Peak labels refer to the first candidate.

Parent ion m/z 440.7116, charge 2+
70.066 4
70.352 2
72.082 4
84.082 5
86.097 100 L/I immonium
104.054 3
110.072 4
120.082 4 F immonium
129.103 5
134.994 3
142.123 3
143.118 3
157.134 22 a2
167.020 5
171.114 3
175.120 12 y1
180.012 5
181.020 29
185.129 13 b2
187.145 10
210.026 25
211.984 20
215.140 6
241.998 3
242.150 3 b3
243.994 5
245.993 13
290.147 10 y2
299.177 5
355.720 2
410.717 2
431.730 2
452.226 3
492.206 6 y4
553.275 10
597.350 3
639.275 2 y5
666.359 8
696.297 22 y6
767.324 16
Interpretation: IAGFSDDR
Conf.: high, 99%
Formula: C37H57N11O14; Mass error: +0.0 ppm

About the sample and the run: Digestion enzyme: trypsin. Spectra were acquired on Q Exactive.